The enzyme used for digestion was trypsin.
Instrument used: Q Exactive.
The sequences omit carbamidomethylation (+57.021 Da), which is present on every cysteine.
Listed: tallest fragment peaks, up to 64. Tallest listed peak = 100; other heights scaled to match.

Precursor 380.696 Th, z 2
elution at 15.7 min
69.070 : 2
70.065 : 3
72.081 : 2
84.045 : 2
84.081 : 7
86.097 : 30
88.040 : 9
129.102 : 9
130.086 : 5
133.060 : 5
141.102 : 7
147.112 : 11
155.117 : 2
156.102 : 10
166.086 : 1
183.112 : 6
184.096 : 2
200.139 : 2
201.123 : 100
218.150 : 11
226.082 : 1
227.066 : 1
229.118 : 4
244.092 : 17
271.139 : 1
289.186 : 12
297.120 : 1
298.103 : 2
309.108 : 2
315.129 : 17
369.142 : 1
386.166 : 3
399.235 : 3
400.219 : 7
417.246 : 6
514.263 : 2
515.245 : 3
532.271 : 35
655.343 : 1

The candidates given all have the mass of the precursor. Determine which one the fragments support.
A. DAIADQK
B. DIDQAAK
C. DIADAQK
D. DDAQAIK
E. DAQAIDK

B
The b and y ions that match come to 1 for A, 6 for B, 3 for C, 1 for D and 3 for E.

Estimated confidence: 99%
Fragment matches: imm(Q-NH3) 84.045 | imm(K-NH3) 84.081 | imm(L/I) 86.097 | a1 88.040 | y1-H2O 129.102 | y1-NH3 130.086 | y1 147.112 | y2-H2O 200.139 | a2 201.123 | y2 218.150 | b2 229.118 | internal-DQ 244.092 | internal-QAA 271.139 | y3 289.186 | internal-DQA 315.129 | internal-DQAA 386.166 | y4-H2O 399.235 | y4-NH3 400.219 | y4 417.246 | y5-H2O 514.263 | y5-NH3 515.245 | y5 532.271